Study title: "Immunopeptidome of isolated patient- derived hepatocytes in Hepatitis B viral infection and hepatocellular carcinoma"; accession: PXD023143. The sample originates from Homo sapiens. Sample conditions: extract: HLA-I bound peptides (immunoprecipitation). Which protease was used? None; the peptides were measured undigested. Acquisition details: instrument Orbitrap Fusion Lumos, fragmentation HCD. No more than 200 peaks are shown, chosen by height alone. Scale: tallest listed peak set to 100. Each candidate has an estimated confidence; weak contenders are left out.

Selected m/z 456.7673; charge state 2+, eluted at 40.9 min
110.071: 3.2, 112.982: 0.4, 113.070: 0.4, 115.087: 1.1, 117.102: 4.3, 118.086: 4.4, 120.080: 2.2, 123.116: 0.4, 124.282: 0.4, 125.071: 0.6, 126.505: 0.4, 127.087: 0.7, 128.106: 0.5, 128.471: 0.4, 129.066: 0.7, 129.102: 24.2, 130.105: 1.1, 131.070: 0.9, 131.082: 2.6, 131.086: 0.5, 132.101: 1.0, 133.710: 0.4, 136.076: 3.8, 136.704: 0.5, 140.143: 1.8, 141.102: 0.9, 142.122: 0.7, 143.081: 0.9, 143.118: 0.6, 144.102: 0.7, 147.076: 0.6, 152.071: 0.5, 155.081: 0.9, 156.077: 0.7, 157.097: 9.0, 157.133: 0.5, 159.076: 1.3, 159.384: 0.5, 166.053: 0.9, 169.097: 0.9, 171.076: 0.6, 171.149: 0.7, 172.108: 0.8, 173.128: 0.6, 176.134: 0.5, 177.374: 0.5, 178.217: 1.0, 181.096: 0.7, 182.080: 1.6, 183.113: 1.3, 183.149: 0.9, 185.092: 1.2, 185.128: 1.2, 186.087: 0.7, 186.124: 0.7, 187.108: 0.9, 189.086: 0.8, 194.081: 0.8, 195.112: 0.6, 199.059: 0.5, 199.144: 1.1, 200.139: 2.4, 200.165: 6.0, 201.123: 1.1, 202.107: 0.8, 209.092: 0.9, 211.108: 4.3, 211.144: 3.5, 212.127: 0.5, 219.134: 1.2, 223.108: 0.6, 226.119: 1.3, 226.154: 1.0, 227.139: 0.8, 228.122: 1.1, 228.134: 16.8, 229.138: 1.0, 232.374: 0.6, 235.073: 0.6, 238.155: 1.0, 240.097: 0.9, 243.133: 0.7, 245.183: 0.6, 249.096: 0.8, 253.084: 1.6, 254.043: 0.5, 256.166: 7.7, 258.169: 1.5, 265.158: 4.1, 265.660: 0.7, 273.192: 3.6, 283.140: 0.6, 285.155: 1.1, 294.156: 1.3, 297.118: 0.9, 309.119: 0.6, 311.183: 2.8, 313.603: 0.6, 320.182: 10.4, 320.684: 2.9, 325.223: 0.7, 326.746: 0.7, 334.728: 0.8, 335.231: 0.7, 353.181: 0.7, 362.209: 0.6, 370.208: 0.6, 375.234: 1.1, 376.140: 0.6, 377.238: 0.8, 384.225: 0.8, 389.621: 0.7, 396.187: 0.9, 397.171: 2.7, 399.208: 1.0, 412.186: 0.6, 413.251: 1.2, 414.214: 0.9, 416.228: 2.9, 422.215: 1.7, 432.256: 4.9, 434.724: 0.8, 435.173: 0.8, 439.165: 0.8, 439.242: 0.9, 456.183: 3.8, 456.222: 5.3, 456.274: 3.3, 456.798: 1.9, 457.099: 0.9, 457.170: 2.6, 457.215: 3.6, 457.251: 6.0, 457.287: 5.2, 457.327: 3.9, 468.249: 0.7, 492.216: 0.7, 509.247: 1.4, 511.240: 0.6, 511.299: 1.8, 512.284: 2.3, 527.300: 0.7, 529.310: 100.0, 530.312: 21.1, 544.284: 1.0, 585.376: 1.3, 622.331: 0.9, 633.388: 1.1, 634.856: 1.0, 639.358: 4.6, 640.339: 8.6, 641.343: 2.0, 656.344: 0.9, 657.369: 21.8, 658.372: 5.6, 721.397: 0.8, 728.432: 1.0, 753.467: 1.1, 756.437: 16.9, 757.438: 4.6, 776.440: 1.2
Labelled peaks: 132.101 (y1), 219.134 (y2), 375.234 (y3), 432.256 (y4), 529.310 (y5), 265.158 (y5++), 657.369 (y6), 756.437 (y7), 157.097 (b2), 256.166 (b3), 384.225 (b4), 201.123 (y2-H2O), 511.299 (y5-H2O), 512.284 (y5-NH3), 639.358 (y6-H2O), 640.339 (y6-NH3), 320.182 (y6-H2O++), 370.208 (y7-NH3++), 238.155 (b3-H2O), 129.102 (a2), 127.087 (int PG-CO), 155.081 (int PG), 171.149 (int VV-CO), 199.144 (int VV), 200.139 (int VQ-CO), 226.119 (int QP), 228.134 (int VQ), 283.140 (int QPG), 311.183 (int PGR), 439.242 (int QPGR), 130.105 (a2 M+1), 229.138 (int VQ M+1), 265.660 (y5++ M+1), 320.684 (y6-H2O++ M+1), 530.312 (y5 M+1), 641.343 (y6-NH3 M+1), 658.372 (y6 M+1), 757.438 (y7 M+1)
First choice: GVVQPGRSL
Confidence: secure
Mods: none
Share of listed intensity explained: 64%
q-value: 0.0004
Neutral mass: 911.520 Da
Stretches of unproven order: G1-V2